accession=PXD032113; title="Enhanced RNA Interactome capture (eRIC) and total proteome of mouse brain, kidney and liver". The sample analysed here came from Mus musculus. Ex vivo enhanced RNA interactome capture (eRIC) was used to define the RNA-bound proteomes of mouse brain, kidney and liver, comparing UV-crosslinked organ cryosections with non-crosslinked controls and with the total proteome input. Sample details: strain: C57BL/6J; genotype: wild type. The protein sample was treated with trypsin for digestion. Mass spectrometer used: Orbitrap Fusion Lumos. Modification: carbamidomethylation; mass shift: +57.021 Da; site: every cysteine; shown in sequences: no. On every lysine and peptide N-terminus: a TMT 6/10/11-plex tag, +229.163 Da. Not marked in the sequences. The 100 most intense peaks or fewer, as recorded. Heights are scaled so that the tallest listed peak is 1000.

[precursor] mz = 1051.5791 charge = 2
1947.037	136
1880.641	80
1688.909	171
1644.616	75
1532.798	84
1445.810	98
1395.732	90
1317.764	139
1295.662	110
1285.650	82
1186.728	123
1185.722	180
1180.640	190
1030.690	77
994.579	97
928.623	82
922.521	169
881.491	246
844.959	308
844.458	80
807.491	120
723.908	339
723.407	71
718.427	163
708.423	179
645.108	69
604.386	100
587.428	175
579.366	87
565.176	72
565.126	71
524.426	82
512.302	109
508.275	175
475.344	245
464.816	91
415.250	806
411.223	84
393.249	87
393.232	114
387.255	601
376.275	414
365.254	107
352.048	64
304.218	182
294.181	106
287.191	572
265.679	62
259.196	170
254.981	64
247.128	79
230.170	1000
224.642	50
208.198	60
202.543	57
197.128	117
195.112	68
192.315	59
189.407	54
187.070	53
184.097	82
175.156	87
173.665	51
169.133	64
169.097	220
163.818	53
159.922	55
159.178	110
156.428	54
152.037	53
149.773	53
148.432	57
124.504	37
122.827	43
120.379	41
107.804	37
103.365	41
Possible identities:
1. GQPPVVDGELYNEVK (99%)
PTMs: only the fixed ones
Molecular formula: C89[13C]8H154N20[15N]2O29
Bond coverage: 12 of 14
Source protein: Nuclear migration protein nudC (Nudc, O35685)
Protein's organism: Mus musculus
Observed mass: 2101.144 Da
Residues the ladder does not order: P4-V5, G8-E9
Annotated peaks:
* 169.133 = internal PV-CO
* 187.070 = internal GE
* 195.112 = internal PP
* 197.128 = internal PV
* 230.170 = intact tag
* 259.196 = a1
* 287.191 = b1
* 294.181 = internal PPV
* 376.275 = y1
* 387.255 = a2
* 393.249 = internal PPVV
* 411.223 = internal PVVD
* 415.250 = b2
* 475.344 = y2
* 508.275 = internal PPVVD
* 512.302 = b3
* 604.386 = y3
* 708.423 = b5
* 718.427 = y4
* 807.491 = b6
* 844.458 = y13^2
* 881.491 = y5
* 922.521 = b7
* 994.579 = y6
* 1180.640 = y8
* 1295.662 = y9